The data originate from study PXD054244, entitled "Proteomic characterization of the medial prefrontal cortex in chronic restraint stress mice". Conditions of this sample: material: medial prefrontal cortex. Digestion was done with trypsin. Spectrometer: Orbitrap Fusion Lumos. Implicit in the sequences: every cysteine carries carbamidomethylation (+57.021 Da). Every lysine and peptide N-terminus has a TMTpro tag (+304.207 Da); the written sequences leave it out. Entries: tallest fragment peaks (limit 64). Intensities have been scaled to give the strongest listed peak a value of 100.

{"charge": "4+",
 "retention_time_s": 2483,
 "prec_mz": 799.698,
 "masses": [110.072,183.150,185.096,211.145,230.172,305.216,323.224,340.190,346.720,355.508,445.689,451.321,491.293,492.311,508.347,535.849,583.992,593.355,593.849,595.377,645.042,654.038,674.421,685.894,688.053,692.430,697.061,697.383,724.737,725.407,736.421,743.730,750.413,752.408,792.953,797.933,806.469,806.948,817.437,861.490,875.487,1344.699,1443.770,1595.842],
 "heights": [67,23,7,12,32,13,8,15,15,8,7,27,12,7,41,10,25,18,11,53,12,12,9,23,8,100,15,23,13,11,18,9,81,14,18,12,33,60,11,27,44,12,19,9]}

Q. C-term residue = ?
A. Lysine [K].

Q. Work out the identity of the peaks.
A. 451.321 = y1, 508.347 = y2, 595.377 = y3, 692.430 = y4, 346.720 = y4 2+, 806.469 = y5, 491.293 = b1, 593.355 = b4 2+, 685.894 = b6 2+, 750.413 = b7 2+, 806.948 = b8 2+, 875.487 = b9 2+, 583.992 = b9 3+, 654.038 = b11 3+, 697.061 = b12 3+, 1344.699 = b18 2+, 674.421 = y4-H2O, 183.150 = int. PL-CO, 211.145 = int. PL, 340.190 = int. PLE, 110.072 = immonium H, 305.216 = intact tag

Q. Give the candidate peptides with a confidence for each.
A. WFKDGQELHPLETTVNPSGK
Confidence: confident, 99%

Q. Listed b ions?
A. b1, b4, b6, b7, b8, b9, b11, b12 and b18.

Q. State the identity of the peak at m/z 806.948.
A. Identity of m/z 806.948: b8 2+ - the first 8 residues (WFKDGQEL), charge 2+.

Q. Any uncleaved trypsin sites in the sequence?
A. 1 in total, after K3.

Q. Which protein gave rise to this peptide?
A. Tyrosine-protein phosphatase non-receptor type substrate 1 (Sirpa, P97797), residues 185 to 204 (shared; other genes: 1).